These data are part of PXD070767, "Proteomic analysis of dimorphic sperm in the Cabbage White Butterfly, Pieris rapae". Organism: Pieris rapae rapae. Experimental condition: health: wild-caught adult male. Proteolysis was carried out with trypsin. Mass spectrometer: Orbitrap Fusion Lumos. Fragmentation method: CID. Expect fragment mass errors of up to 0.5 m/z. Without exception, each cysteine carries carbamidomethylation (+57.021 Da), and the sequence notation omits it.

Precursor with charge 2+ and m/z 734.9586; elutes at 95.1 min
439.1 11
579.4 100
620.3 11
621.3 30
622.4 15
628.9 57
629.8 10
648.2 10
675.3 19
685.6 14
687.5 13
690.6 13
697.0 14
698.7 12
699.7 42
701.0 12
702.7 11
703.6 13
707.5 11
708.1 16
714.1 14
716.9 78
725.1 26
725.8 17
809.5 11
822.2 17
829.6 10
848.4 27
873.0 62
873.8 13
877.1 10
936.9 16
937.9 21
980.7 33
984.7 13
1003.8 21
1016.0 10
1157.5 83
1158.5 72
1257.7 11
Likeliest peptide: LVVPLVSLYQPLK
Probability: 99%
Modified residues: none | Chemical formula: C72H121N15O17 | Mass error: -2.6 ppm | Bonds covered: 5 of 12 | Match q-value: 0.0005 | Order not fixed by the main ion series: L1-V2, P4-V6, S7-L8, Q10-K13
Peaks accounted for: 648.2 (y5); 848.4 (y7); 1157.5 (y10); 579.4 (y10++); 628.9 (y11++); 621.3 (b6); 984.7 (b9); 622.4 (b6 isotope); 1158.5 (y10 isotope)